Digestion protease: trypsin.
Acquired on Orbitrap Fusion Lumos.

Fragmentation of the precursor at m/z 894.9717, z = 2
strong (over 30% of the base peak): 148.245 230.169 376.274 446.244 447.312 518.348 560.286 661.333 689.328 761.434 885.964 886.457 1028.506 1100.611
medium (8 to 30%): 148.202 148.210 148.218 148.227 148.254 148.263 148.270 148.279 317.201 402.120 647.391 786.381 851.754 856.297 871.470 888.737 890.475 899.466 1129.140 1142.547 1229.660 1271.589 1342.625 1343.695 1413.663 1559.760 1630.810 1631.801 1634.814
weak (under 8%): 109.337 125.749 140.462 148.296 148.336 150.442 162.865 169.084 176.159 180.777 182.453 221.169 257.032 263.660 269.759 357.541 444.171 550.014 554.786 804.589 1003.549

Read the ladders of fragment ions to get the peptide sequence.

The precursor ion (m/z 894.9717, charge 2+) has a neutral mass of 1787.929 Da.

The y ions, taken from the C-terminus, build up from water plus a proton (19.018):
y1 376.274: +357.256 = K(+229.16)
y2 447.312: +71.038 = A
y3 518.348: +71.036 = A
y4 647.391: +129.043 = E
y5 761.434: +114.043 = N
y6 890.475: +129.041 = E
y7 1003.549: +113.074 = L/I
y8 1100.611: +97.062 = P
y9 1229.660: +129.049 = E
y10 1343.695: +114.035 = N
Interval from the last y ion to the full peptide (MH+): 445.24 = perhaps D + T, or E + S, after taking off the terminal +229.16 (order unknown)

b series, read from the N-terminus, starting from a proton (1.007):
b1 317.201: +316.194 = S with the terminal +229.16
b2 446.244: +129.043 = E
b3 560.286: +114.042 = N
b4 689.328: +129.042 = E
b5 786.381: +97.053 = P
b6 899.466: +113.085 = L/I
b7 1028.506: +129.040 = E
b8 1142.547: +114.041 = N
b9 1271.589: +129.042 = E
b10 1342.625: +71.036 = A
b11 1413.663: +71.038 = A
Difference between MH+ less water and the last b ion: 357.26 = K(+229.16)

Peptide: [TMT6plex]-SENEPIENEAAK[TMT6plex] | calculated mass: 1787.931 Da. Telling L from I takes more than these masses.

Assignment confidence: almost certain
Assigned peaks:
* 230.169 = intact tag
* 317.201 = b1
* 376.274 = y1
* 444.171 = ENEA internal
* 446.244 = b2
* 447.312 = y2
* 518.348 = y3
* 560.286 = b3
* 647.391 = y4
* 661.333 = a4
* 689.328 = b4
* 761.434 = y5
* 786.381 = b5
* 871.470 = a6
* 885.964 = p-H2O++
* 886.457 = p-NH3++
* 890.475 = y6
* 899.466 = b6
* 1003.549 = y7
* 1028.506 = b7
* 1100.611 = y8
* 1142.547 = b8
* 1229.660 = y9
* 1271.589 = b9
* 1342.625 = b10
* 1343.695 = y10
* 1413.663 = b11